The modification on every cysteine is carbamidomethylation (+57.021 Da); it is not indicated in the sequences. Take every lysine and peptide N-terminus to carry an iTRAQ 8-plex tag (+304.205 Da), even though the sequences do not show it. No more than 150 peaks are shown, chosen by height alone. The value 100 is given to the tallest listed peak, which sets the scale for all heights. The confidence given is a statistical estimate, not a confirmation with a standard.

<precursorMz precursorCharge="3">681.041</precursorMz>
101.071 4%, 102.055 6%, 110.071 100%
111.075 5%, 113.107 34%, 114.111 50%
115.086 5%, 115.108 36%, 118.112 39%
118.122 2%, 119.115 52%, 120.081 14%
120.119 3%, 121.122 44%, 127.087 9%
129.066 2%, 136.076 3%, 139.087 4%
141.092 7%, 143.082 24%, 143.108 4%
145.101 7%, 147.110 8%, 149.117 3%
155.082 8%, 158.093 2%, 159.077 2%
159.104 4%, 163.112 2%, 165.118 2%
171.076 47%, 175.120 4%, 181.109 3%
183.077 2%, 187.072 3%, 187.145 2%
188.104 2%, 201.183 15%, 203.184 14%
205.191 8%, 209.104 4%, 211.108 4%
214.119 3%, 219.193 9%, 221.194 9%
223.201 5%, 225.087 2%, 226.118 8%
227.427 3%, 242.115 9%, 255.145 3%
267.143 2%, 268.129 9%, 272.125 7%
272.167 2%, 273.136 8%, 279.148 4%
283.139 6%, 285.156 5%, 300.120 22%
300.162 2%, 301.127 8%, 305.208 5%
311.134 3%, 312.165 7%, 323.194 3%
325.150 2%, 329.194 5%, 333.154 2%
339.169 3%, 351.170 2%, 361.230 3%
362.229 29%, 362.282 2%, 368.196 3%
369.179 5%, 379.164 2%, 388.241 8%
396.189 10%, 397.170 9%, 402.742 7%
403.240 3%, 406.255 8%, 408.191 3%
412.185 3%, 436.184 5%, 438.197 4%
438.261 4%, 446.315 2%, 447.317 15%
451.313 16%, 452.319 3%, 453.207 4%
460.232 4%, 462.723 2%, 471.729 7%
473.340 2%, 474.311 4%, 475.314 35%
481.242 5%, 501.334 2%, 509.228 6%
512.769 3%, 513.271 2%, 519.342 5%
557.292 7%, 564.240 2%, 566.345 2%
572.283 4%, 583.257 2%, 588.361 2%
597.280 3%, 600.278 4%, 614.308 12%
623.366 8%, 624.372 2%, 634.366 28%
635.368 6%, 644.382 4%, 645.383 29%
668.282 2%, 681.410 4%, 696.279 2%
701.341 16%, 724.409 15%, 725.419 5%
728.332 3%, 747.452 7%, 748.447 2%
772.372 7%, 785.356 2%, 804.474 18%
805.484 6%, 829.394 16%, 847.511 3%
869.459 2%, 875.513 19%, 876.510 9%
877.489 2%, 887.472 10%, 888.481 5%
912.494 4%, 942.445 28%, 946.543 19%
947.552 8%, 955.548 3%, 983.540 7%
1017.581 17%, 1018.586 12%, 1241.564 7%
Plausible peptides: {"TIDLGAAAHYTGDK": "high"}
PTMs: only the fixed ones; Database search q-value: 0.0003
Peak assignments:
ion	m/z
y1	451.313
y2	566.345
y3	623.366
y4	724.409
y5	887.472
y6 2+	512.769
b1	406.255
b2	519.342
b3	634.366
b4	747.452
b5	804.474
b6	875.513
b7	946.543
b8	1017.581
y5-H2O	869.459
b2-H2O	501.334
a6	847.511
internal AAA	214.119
immonium H	110.071
immonium Y	136.076
intact tag	305.208
tag reporter	113.107
tag reporter	114.111
tag reporter	115.108
tag reporter	118.112
tag reporter	118.122
tag reporter	119.115
tag reporter	120.119
tag reporter	121.122
immonium H isotope	111.075
y1 isotope	452.319
y6 2+ isotope	513.271
y3 isotope	624.372
b3 isotope	635.368
b5 isotope	805.484
b6 isotope	876.510
y5 isotope	888.481
b7 isotope	947.552
b8 isotope	1018.586

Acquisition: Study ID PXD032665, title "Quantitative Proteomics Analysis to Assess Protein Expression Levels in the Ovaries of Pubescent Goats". Sample species: Capra hircus. The sample: strain: Anhui white goat; material: ovary; itraq mix: prepubertal and pubertal ovaries. The proteins had been digested by trypsin. Mass spectrometer: Q Exactive HF.